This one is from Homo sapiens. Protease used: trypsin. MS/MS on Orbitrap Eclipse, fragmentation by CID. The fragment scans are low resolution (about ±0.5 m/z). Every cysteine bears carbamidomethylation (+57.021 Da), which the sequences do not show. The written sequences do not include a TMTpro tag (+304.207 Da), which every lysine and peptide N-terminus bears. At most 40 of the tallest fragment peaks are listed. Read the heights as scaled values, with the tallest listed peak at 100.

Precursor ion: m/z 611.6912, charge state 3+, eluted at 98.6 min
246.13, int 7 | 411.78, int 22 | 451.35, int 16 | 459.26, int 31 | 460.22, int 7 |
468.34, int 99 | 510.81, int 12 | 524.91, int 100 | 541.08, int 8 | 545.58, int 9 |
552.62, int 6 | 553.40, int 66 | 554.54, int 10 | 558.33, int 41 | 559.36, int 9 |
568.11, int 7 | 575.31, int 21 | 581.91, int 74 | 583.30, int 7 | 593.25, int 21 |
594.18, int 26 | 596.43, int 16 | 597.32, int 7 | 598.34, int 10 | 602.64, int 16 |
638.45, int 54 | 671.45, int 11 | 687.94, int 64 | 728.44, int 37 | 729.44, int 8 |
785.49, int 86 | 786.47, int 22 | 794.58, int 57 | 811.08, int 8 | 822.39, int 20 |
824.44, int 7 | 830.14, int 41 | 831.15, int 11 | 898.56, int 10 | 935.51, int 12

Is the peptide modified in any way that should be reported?
Yes. Modification list: oxidation on M1.

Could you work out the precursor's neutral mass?
Evaluating 3 × (m/z − 1.00728) gives 1832.052 Da.

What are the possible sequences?
M(+15.99)DALALLGGLVNVAR
Probability: 0.99

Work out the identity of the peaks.
b7++: 524.91
y8: 785.49
b9++: 581.91
b8++: 553.40
b11++: 687.94
b13++: 794.58
b10++ or b3: 638.45
b14++: 830.14
y5: 558.33
y7: 728.44
y4: 459.26
b5++: 411.78
y8 13C: 786.47
b5: 822.39
b6: 935.51
y6: 671.45
y12++: 598.34
y9: 898.56
y5 13C: 559.36
y7 13C: 729.44
y4 13C: 460.22
y2: 246.13

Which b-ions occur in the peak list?
b5, b6, b7, b8, b9, b11, b13 and b14.